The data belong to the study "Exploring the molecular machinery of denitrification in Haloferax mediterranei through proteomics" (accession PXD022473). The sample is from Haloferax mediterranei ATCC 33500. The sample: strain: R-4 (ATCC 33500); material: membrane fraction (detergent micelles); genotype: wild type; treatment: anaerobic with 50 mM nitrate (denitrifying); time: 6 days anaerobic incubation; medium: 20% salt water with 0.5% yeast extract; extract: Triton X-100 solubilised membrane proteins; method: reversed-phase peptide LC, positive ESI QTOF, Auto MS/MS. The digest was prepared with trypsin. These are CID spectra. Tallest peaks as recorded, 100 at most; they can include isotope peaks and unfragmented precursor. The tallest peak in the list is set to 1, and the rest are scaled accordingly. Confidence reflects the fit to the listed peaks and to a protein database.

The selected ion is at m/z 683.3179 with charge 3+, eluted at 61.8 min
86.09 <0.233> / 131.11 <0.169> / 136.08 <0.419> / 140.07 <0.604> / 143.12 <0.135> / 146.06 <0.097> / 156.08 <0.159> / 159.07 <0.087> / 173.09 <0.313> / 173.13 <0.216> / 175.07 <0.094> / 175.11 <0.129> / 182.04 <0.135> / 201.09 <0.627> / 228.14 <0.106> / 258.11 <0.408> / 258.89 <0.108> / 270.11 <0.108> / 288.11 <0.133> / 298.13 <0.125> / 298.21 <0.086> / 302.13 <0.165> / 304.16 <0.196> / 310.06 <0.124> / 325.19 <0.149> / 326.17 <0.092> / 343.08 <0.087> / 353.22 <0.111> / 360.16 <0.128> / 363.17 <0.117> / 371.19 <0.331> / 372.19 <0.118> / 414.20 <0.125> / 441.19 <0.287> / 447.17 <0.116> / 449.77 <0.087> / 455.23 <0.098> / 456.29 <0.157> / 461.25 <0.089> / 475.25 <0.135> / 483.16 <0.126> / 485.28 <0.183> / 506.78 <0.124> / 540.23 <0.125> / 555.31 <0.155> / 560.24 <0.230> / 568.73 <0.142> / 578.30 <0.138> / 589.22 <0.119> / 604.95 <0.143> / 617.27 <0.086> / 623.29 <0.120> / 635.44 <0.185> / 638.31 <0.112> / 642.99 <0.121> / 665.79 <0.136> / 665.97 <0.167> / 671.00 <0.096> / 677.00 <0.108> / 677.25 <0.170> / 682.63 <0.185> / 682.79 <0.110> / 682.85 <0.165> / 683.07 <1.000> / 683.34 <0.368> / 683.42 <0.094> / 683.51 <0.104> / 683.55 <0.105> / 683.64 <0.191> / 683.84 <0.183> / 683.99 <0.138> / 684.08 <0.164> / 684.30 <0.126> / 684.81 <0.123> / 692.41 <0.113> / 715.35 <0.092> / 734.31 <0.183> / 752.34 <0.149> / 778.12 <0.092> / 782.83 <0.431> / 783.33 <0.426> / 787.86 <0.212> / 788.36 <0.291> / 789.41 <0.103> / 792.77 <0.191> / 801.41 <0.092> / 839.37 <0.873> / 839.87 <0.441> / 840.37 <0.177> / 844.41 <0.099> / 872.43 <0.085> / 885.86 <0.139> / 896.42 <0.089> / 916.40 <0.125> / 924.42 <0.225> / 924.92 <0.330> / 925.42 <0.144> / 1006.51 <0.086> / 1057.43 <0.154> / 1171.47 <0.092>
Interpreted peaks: [(304.16, "y2"), (617.27, "y11^2+"), (782.83, "y14^2+"), (839.37, "y15^2+"), (924.42, "y17^2+"), (201.09, "b2"), (258.11, "b3"), (371.19, "b4"), (173.09, "a2"), (86.09, "imm(L/I)"), (783.33, "y14^2+ isotope"), (839.87, "y15^2+ isotope"), (840.37, "y15^2+ 2nd isotope"), (924.92, "y17^2+ isotope"), (925.42, "y17^2+ 2nd isotope")]
Possible peptides: {"AEGLLSDESVDEFSHGAER": "highly likely"}
Elemental formula: C85H130N24O35
Mass error: +9.2 ppm
Cleavages seen: 6 of 18
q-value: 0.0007
Protein: DUF7115 domain-containing protein (HFX_2532, I3R7K4)
Location: 40-58
Observed mass: 2046.932 Da
Order taken from the database: A1-E2, S6-E8, S9-A17, E18-R19